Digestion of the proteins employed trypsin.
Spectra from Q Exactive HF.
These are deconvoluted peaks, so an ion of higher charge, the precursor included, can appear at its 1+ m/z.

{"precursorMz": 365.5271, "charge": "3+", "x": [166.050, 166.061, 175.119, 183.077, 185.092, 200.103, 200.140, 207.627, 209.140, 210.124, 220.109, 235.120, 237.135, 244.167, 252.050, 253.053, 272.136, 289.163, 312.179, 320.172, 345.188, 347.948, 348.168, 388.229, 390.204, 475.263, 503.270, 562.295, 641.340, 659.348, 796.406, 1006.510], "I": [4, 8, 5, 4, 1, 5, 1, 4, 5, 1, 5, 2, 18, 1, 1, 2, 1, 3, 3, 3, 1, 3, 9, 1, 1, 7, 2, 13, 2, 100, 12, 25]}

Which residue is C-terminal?
Arginine, written R.

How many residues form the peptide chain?
10 residues long.

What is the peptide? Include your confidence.
  AQVHPSSVNR | 0.99

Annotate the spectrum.
175.12 = y1, 289.16 = y2, 388.23 = y3, 475.26 = y4, 562.30 = y5, 659.35 = y6, 796.41 = y7, 200.10 = b2, 272.14 = y2-NH3, 641.34 = y6-H2O, 1006.51 = y9-NH3, 503.27 = y9-H2O++, 183.08 = b2-NH3, 185.09 = internal PS, 209.14 = internal VH-CO, 235.12 = internal HP, 237.14 = internal VH